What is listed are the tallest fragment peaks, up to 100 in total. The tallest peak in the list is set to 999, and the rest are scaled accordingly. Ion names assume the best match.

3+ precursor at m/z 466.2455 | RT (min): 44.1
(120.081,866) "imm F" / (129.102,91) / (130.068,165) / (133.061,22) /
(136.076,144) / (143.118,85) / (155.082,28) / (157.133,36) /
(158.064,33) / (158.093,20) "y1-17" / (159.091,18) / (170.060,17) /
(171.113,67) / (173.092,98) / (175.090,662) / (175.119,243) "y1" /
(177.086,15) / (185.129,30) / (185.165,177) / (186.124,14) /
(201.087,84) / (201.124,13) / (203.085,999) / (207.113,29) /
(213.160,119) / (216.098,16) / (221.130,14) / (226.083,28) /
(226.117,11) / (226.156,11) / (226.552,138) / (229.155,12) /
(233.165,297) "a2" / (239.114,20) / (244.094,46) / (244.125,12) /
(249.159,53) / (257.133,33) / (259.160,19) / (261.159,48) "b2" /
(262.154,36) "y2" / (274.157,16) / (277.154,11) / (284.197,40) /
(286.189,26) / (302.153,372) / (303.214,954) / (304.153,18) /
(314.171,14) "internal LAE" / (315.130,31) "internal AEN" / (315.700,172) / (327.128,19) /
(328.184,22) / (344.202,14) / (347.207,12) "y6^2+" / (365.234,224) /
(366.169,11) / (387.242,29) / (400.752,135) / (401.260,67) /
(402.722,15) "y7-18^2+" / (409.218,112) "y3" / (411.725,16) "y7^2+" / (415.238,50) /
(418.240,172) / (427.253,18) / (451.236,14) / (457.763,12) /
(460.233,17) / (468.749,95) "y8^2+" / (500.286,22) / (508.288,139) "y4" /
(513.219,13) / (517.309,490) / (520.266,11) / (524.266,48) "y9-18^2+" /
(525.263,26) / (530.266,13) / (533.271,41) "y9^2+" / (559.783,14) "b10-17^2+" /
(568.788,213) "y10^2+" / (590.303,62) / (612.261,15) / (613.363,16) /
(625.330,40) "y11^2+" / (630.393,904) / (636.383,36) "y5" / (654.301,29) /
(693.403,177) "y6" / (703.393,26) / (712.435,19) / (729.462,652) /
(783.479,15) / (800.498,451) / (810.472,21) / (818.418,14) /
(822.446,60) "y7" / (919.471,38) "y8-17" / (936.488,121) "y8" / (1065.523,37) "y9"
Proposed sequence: FLAENEGKVFSR
Estimated probability: 99%
Precursor mass error: +0.0 ppm | Share of listed intensity explained: 24% | Cleavages seen: 11 of 11 | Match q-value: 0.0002 | Protein: DNA-binding response regulator (CBS1_08385, A0ABX5QTY5) | Protein positions: 171-182

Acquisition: The sample was prepared from Fervidobacterium changbaicum. Digestion protease: trypsin. Measured on Orbitrap Exploris 480.